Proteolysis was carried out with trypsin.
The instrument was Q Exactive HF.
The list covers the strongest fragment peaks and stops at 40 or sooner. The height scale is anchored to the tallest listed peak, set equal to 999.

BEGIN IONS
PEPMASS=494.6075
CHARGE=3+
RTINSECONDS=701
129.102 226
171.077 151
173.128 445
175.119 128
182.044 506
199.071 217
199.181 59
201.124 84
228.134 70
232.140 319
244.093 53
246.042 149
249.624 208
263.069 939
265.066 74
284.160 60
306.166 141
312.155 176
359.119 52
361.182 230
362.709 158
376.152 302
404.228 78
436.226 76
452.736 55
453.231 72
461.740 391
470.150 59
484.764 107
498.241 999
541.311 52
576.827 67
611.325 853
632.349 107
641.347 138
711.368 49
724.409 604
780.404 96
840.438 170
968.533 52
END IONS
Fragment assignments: 175.119 [y1]; 840.438 [y7]; 968.533 [y8]; 484.764 [y8(2+)]; 541.311 [y9(2+)]; 576.827 [y10(2+)]; 641.347 [y11(2+)]; 201.124 [b2]; 632.349 [y11-H2O(2+)]; 312.155 [b3-H2O]; 173.128 [a2]
Candidates:
1) SIEALKGHDDKIR | near certain, 99%
Formula: C63H108N20O21 | Theoretical neutral mass: 1480.7998 Da | Explained intensity: 17% | Precursor neutral mass: 1480.801 Da